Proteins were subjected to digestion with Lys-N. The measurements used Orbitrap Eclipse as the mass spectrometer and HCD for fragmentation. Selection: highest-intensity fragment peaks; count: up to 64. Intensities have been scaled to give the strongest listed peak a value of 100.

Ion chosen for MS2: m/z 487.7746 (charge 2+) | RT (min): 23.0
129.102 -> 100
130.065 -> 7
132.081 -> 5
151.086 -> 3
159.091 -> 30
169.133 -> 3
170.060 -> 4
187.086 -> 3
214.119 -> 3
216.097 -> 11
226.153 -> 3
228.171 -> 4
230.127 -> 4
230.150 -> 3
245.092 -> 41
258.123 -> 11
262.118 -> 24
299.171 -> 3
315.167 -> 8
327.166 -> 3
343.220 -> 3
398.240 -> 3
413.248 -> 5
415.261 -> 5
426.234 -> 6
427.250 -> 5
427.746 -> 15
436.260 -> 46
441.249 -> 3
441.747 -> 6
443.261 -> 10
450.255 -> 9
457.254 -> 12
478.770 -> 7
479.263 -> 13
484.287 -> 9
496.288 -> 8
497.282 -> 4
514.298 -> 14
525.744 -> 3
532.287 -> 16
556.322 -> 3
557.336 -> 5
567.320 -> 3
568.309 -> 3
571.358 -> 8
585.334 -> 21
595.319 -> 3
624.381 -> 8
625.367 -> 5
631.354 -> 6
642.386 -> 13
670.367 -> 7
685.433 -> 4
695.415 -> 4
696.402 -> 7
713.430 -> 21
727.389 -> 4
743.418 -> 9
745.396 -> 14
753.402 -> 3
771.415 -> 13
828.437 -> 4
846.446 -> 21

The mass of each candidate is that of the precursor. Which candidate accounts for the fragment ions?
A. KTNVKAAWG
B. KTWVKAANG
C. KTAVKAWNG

Option: A; peptide: KTNVKAAWG. Matched fragment ions of the b and y series: 11 for A, 4 for B and 4 for C.

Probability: 99%
What each peak is: 159.091 (W immonium), 230.150 (b(2)), 262.118 (y(2)), 315.167 (int. TNV), 327.166 (b(3)-17), 413.248 (int. NVKA), 426.234 (b(4)-17), 441.249 (b(8)-18(2+)), 441.747 (b(8)-17(2+)), 443.261 (b(4)), 450.255 (b(8)(2+)), 457.254 (int. KAAW), 478.770 (p-18(2+)), 479.263 (p-17(2+)), 532.287 (y(5)), 571.358 (b(5)), 624.381 (b(6)-18), 625.367 (b(6)-17), 631.354 (y(6)), 642.386 (b(6)), 685.433 (a(7)), 695.415 (b(7)-18), 696.402 (b(7)-17), 713.430 (b(7)), 745.396 (y(7)), 828.437 (y(8)-18), 846.446 (y(8))